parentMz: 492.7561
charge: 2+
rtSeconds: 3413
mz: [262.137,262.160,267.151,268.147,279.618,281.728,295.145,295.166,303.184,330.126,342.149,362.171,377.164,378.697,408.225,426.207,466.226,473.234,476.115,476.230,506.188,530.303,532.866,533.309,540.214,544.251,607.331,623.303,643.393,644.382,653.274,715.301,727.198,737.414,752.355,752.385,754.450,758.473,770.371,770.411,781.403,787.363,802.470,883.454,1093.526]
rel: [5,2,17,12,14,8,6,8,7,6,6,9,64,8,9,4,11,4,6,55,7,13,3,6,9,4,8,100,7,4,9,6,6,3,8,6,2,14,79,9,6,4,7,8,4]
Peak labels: [(262.14, "y2"), (377.16, "y3"), (476.23, "y4"), (623.30, "y5"), (770.37, "y6"), (883.45, "y7"), (752.36, "y6-H2O"), (295.15, "internal FF"), (330.13, "internal VDD"), (362.17, "internal FVD"), (408.23, "internal LFF")]
Ranked matches:
  TLFFVDDK - firm
Modified residues: none; Formula: C47H69N9O14; Theoretical neutral mass: 983.4964 Da; Precursor mass error: +1.3 ppm; Matched intensity: 59%; Cleavages seen: 6 of 7; Protein: interstitial collagenase (MMP13, B5X4P7); Neutral mass: 983.498 Da; Order taken from the database: D7-K8

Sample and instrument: Digestion of the proteins employed trypsin. Instrument: timsTOF Pro.